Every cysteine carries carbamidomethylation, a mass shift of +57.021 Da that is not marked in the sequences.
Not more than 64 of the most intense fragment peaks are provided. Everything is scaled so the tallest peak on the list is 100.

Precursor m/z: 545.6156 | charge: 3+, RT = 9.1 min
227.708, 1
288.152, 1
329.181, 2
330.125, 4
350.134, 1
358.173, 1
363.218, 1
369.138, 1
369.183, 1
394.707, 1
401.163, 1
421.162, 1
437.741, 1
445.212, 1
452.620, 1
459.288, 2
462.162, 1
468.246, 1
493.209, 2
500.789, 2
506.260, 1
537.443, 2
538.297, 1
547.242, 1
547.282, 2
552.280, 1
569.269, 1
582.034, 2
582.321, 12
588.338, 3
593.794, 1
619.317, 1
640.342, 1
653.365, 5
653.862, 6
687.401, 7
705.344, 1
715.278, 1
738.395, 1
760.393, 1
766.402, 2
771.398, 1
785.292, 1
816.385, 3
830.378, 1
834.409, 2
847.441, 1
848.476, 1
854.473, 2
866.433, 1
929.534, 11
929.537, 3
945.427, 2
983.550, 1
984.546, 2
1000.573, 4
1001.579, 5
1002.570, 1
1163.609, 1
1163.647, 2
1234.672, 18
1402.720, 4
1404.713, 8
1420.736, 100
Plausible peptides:
- DVDAAYANKVELQAK 99%
PTMs: none; Precursor mass error: -3.8 ppm; Intensity explained: 68%; Protein: Keratin, type II cytoskeletal 71 (KRT71, Q3SY84); Protein positions: 240-254; Observed mass: 1633.825 Da
Matched peaks: 329.181 y(3)-NH3, 330.125 b(3), 401.163 b(4), 459.288 y(4), 500.789 y(9)++, 582.321 y(10)++, 588.338 y(5), 653.365 y(12)++, 653.862 y(12)++ iso1, 687.401 y(6), 760.393 y(14)++, 929.537 y(8), 983.550 y(9)-NH3, 1000.573 y(9), 1163.647 y(10), 1234.672 y(11), 1402.720 y(13)-H2O, 1420.736 y(13)

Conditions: The origin of the sample is Homo sapiens. Proteins were subjected to digestion with trypsin. These are CID spectra acquired on timsTOF Pro.